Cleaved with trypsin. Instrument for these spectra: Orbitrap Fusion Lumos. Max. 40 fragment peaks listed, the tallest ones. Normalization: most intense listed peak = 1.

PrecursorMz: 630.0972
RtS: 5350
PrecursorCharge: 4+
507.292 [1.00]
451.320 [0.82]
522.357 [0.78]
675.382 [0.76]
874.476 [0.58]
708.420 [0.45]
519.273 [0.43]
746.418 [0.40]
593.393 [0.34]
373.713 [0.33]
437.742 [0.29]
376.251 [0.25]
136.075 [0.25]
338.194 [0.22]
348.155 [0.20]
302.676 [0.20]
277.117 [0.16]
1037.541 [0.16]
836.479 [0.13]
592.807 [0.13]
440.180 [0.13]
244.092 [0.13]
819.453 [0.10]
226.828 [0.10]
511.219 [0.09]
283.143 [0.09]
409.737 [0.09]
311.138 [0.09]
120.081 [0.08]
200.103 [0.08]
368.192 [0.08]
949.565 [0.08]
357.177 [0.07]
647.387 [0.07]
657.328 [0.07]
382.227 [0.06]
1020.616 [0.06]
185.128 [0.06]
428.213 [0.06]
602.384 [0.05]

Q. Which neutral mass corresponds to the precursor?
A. It is 2516.360 Da, since (m/z − 1.00728) × 4 gives that value.

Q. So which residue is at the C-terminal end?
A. Lysine, i.e. K.

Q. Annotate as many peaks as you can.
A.
- y1+ +K[TMTpro], 451.320
- y2+ +A, 522.357
- y3+ +A, 593.393
- y4+ +D, 708.420
- y5+ +Q, 836.479
- y6+ +L, 949.565
- b1+ +[TMTpro]-A, 376.251
- b2+ +M, 507.292
- b4+ +PA, 675.382
- b5+ +A, 746.418
- b6+ +Q, 874.476
- b7+ +Y, 1037.541
- y5-NH3+, 819.453
- y5-H2O++, 409.737
- a4+, 647.387
- internal-AI, 185.128
- internal-AQ, 200.103
- internal-QD, 244.092
- internal-FE, 277.117
- internal-YF-CO, 283.143
- internal-YF, 311.138
- internal-FEA, 348.155
- internal-LQD, 357.177
- internal-PAAQ, 368.192
- internal-ALQD, 428.213
- internal-YFE, 440.180
- internal-YFEA, 511.219
- imm. F, 120.081
- imm. Y, 136.075

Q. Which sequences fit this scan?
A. [TMTpro]-AMPAAQYFEAIALQDAAK[TMTpro]
Assignment confidence: confident, 99%
Next best: n/a

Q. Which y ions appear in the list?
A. y1, y2, y3, y4, y5 and y6.

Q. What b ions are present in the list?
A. b1, b2, b4, b5, b6 and b7.

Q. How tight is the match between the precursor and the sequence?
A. Compared with the calculated m/z (630.0971), the error amounts to +0.1 ppm.